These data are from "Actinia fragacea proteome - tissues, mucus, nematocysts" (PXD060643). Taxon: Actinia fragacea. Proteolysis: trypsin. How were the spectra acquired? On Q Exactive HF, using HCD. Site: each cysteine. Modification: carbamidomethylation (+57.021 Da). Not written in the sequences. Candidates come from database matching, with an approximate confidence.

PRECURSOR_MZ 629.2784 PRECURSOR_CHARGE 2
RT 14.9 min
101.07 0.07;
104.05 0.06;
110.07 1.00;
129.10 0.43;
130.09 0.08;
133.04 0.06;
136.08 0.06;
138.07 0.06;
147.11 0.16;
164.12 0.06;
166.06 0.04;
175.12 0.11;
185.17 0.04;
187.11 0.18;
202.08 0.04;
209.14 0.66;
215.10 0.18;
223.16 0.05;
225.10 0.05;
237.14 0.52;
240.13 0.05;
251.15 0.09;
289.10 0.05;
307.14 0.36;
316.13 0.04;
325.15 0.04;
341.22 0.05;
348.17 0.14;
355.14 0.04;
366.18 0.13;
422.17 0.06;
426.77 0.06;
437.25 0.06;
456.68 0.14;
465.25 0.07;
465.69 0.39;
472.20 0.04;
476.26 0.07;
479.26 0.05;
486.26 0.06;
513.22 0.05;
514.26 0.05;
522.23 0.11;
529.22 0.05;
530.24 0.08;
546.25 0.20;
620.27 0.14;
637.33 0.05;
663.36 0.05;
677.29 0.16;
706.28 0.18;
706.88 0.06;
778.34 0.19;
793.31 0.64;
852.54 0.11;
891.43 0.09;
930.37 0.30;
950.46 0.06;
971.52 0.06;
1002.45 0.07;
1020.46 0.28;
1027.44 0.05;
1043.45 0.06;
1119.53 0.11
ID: DVLHSCPNCR
Confidence in the match: very high, 99%
Formula: C49H80N18O17S2 | Monoisotopic mass: 1256.5390 Da | Precursor mass error: +2.6 ppm | Matched intensity: 45% | Bonds covered: 6 of 9 | Measured neutral mass: 1256.542 Da | Residues whose order the peaks leave open: D1-V2, P7-C9
Marked peaks: immonium H (110.07) | y6 (793.31) | y7²⁺ (465.69) | y7 (930.37) | y4 (546.25) | y5 (706.28) | b2 (215.10) | a2 (187.11) | precursor-H2O²⁺ (620.27) | y7-H2O²⁺ (456.68) | y1 (175.12) | y8²⁺ (522.23) | int(LH) (251.15) | b4 (465.25) | a4 (437.25) | immonium C(cam) (133.04) | y8 (1043.45) | int(HS) (225.10) | int(LH-CO) (223.16) | y8-H2O²⁺ (513.22) | y4-NH3 (529.22)
Likely co-fragmented peptide: HVEITGPTDCK, 2+, precursor 628.80. Ions: y1 (147.11) | b2 (237.14) | y2 (307.14) | b3 (366.18) | y3 (422.17) | b4 (479.26) | b6 (637.33) | y6 (677.29) | y7 (778.34) | y8 (891.43) | b9 (950.46) | y9 (1020.46) | y10 (1119.53)